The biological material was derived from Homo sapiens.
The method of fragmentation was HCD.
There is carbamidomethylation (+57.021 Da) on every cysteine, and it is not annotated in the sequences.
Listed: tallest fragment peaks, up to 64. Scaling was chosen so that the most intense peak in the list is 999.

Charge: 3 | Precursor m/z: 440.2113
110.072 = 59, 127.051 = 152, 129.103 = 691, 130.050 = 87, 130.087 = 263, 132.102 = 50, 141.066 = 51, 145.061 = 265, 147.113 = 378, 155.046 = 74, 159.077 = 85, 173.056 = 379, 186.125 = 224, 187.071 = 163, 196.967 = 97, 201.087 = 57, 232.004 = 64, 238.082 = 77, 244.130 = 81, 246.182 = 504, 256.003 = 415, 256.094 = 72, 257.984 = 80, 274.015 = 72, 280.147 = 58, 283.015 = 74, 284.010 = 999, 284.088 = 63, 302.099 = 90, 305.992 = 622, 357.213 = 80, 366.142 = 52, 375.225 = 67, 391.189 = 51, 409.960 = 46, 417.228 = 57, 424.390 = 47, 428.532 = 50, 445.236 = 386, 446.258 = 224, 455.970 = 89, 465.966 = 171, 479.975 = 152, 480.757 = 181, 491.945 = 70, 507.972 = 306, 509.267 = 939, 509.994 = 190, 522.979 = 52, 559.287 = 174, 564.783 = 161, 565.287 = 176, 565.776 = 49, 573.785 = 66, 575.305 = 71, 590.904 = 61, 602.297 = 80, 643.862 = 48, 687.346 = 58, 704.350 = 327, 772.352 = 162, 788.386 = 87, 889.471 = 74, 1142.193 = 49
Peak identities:
- 147.11: y(1) +K
- 246.18: y(2) +V
- 375.23: y(3) +E
- 446.26: y(4) +A
- 575.31: y(5) +E
- 704.35: y(6) +E
- 889.47: y(8) +GK
- 445.24: y(8)^2
- 480.76: y(9)^2 +A
- 509.27: y(10)^2 +G
- 573.79: y(11)^2 +E
- 602.30: y(12)^2 +G
- 173.06: b(2) +DG
- 302.10: b(3) +E
- 129.10: y(1)-H2O
- 130.09: y(1)-NH3
- 357.21: y(3)-H2O
- 564.78: y(11)-H2O^2
- 155.05: b(2)-H2O
- 284.09: b(3)-H2O
- 145.06: a(2)
- 159.08: int GE-CO
- 186.13: int GK
- 187.07: int GE
- 201.09: int EA
- 565.29: y(11)-H2O^2 13C
Proposed peptides:
1) DGEGAGKEEAEVK [high, 99%]
Mods: none
Molecular formula: C53H87N15O24
Error: +5.5 ppm
Explained intensity: 54%
Bond coverage: 11 of 12
Protein match: Tripartite motif-containing protein 44 (TRIM44, Q96DX7)
Residues: 72-84
Taxon: Homo sapiens
Precursor neutral mass: 1317.612 Da
Order taken from the database: G6-K7